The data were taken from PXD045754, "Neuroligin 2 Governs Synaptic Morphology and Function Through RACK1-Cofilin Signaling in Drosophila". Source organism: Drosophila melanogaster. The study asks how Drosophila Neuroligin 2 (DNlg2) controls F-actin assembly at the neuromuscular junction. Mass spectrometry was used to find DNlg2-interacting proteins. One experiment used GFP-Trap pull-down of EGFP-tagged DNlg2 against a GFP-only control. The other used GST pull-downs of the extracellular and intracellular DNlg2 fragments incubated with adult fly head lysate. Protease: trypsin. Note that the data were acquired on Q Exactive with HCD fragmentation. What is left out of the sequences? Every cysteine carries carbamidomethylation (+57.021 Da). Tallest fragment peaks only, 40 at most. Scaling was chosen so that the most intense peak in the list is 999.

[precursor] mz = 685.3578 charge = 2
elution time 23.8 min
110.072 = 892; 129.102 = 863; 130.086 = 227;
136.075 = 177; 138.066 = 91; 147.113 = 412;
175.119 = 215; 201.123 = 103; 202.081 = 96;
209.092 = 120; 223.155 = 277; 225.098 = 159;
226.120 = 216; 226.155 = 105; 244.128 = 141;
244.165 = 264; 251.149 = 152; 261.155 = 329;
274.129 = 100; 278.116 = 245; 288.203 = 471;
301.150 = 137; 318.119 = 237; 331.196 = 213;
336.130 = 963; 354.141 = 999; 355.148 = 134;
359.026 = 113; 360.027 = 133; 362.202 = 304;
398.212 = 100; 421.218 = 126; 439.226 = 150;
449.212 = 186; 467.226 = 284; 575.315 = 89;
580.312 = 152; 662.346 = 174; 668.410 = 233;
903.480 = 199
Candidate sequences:
1) ESHILQSNVTNK (very strong, 99%)
Modifications: none
Formula: C57H96N18O21
Calculated mass: 1368.6997 Da
Precursor error: +1.0 ppm
Share of listed intensity explained: 67%
Bond coverage: 8 of 11
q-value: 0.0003
Taxon: Drosophila melanogaster
Residues the ladder does not order: E1-H3, N8-V9
Marked peaks: 110.072 H immonium | 129.102 y1-H2O | 130.086 y1-NH3 | 147.113 y1 | 201.123 internal-VT | 202.081 internal-SN | 223.155 internal-HI-CO | 225.098 internal-SH | 244.128 y2-NH3 | 251.149 internal-HI | 261.155 y2 | 301.150 internal-SNV | 336.130 b3-H2O | 354.141 b3 | 362.202 y3 | 449.212 b4-H2O | 467.226 b4 | 575.315 y5 | 580.312 b5 | 662.346 y6 | 903.480 y8